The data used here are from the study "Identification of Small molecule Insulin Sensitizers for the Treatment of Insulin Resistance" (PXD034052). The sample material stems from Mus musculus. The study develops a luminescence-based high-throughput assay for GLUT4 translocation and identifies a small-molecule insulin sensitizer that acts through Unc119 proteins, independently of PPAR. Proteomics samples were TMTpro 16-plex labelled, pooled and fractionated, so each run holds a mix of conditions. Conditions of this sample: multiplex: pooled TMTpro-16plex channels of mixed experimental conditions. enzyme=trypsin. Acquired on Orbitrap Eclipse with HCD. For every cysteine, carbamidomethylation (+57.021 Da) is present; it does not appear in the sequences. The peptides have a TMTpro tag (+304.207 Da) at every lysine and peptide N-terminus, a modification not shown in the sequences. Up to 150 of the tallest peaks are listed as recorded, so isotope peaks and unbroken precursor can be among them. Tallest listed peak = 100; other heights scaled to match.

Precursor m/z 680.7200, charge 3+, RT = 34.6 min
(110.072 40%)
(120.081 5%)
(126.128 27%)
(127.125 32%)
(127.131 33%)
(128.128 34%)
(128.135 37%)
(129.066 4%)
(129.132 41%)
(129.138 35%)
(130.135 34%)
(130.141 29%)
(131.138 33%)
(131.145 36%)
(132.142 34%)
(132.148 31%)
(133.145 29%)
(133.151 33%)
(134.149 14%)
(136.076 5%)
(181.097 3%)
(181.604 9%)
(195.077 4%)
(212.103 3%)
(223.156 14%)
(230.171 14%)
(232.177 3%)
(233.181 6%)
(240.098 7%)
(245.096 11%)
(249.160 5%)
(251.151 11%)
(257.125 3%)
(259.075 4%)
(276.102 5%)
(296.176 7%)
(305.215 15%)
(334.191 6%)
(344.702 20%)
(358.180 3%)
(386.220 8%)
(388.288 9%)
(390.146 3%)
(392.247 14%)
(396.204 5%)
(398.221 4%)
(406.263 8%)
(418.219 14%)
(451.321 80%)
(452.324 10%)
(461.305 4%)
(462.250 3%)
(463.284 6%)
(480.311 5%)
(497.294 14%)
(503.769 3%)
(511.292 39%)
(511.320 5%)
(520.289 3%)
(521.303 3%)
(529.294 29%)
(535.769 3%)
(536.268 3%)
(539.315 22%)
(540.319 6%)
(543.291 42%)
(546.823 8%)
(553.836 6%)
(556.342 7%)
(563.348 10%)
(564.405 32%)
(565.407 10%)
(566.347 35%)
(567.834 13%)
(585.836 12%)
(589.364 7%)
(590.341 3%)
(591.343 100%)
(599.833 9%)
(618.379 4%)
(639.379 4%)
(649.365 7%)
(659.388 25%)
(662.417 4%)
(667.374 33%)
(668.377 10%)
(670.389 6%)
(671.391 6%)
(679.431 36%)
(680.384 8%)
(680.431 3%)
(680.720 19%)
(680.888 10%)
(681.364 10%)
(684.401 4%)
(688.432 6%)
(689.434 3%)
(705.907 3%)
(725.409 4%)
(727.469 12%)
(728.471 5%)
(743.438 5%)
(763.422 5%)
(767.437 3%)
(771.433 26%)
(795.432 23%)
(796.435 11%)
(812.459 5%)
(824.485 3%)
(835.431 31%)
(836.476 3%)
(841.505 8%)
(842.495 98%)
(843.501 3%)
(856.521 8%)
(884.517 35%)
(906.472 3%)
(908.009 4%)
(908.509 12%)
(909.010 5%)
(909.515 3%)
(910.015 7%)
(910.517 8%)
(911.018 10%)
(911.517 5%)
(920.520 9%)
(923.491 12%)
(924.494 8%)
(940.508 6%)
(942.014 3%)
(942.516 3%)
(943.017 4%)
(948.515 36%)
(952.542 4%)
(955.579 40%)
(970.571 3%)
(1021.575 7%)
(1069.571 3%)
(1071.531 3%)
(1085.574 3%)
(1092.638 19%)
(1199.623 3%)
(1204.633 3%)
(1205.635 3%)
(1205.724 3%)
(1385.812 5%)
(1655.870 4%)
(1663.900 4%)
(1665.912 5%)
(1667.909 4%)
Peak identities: 451.321 y(1) | 566.347 y(2) | 842.495 y(4) | 955.579 y(5) | 1092.638 y(6) | 546.823 y(6)^2 | 1205.724 y(7) | 725.409 y(9)^2 | 406.263 b(1) | 463.284 b(2) | 591.343 b(3) | 835.431 b(5) | 948.515 b(6) | 1085.574 b(7) | 543.291 b(7)^2 | 599.833 b(8)^2 | 824.485 y(4)-H2O | 1385.812 y(9)-CH4SO | 670.389 b(4)-H2O | 771.433 b(5)-CH4SO | 884.517 b(6)-CH4SO | 1021.575 b(7)-CH4SO | 563.348 a(3) | 920.520 a(6) | 659.388 precursor-CH4SO^3 | 680.720 precursor^3 | 223.156 internal IH-CO | 245.096 internal PM[+15.9949] | 251.151 internal IH | 358.180 internal PM[+15.9949]I | 110.072 Imm-H | 136.076 Imm-Y | 305.215 intact tag | 126.128 reporter | 127.125 reporter | 127.131 reporter | 128.128 reporter | 128.135 reporter | 129.132 reporter | 129.138 reporter | 130.135 reporter | 130.141 reporter | 131.138 reporter | 131.145 reporter | 132.142 reporter | 132.148 reporter | 133.145 reporter | 133.151 reporter | 134.149 reporter | 452.324 y(1)+i | 843.501 y(4)+i
Best match: TGQPM[+15.9949]IHIYLDK, probability 99%
Modifications: oxidation on M5 | Elemental formula: C80[13C]14H152N18[15N]4O25S | Theoretical neutral mass: 2039.1371 Da | Matched intensity: 63% | Protein match: RNA-binding protein EWS (Ewsr1, Q61545) | Taxon: Mus musculus